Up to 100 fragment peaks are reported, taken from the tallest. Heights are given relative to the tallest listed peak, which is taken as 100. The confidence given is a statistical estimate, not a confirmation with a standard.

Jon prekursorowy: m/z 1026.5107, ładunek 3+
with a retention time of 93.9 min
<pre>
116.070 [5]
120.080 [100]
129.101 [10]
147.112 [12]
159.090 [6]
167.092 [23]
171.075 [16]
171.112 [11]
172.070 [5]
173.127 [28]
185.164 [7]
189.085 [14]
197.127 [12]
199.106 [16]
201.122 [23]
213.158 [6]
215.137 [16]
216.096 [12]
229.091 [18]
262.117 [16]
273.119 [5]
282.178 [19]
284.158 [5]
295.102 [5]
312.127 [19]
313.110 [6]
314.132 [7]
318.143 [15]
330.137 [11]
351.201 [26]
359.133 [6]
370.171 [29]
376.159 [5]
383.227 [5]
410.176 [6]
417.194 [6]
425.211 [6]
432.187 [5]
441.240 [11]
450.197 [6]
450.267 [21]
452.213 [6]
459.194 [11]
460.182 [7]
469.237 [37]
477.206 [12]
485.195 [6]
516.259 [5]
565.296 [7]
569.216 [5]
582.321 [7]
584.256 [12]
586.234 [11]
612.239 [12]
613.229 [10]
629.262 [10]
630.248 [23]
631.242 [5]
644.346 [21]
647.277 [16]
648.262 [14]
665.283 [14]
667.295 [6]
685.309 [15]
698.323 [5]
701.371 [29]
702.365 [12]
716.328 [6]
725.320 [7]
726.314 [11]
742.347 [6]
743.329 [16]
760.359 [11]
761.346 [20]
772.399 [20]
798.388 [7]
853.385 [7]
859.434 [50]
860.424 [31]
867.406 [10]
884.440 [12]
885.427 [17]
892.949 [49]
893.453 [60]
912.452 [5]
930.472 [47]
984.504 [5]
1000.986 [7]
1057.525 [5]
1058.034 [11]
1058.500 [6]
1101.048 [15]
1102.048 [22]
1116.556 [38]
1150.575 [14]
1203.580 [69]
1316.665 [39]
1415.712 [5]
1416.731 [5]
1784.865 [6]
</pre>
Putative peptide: STFNNTIVSITDPTGNVISWASAGH(+57.02)VGFK - 90%
Modified residues: carbamidomethylation on H25
Chemical formula: C137H209N37O44
Error: -4.9 ppm
From protein: Small ribosomal subunit protein uS11 (rpsK, P72403)
Residues the ladder does not order: S1-T2, F3-N4, N5-T6, T11-D12, P13-V17, G27-F28
Explained peaks:
immonium F: 120.080
y1-H2O: 129.101
y1: 147.112
immonium W: 159.090
b2-H2O: 171.075
int. PT-CO: 171.112
int. GN: 172.070
int. SI-CO: 173.127
int. IV-CO: 185.164
b2: 189.085
int. TI-H2O: 197.127
int. PT: 199.106
int. SI: 201.122
int. IV: 213.158
int. TI: 215.137
int. NT: 216.096
int. NN: 229.091
int. FN: 262.117
int. TGN: 273.119
int. NNT-H2O: 312.127
int. TDP: 314.132
b3-H2O: 318.143
int. NNT: 330.137
y3: 351.201
int. PTGN: 370.171
int. FNN: 376.159
int. SAGH(+57.02): 410.176
int. SITD: 417.194
b4-H2O: 432.187
b4: 450.197
y4: 450.267
int. PTGNV: 469.237
int. TFNN: 477.206
int. PTGNVI: 582.321
y5: 644.346
b6-H2O: 647.277
b6-NH3: 648.262
b6: 665.283
y6: 701.371
b7-H2O: 760.359
b7-NH3: 761.346
y7: 772.399
y8: 859.434
y17-NH3^2: 884.440
y17^2: 892.949
y17^2+i: 893.453
y9: 930.472
y19^2: 1000.986
y20^2: 1057.525
y20^2+i: 1058.034
y21^2: 1101.048
y10: 1116.556
y22^2: 1150.575
y11: 1203.580
y12: 1316.665

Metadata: organism=Streptomyces coelicolor A3(2). Recorded for this sample: strain: A3(2); material: 70S ribosome fraction; genotype: wild type; treatment: untreated. Cleaved with trypsin. Fragmentation: HCD; instrument: Q Exactive.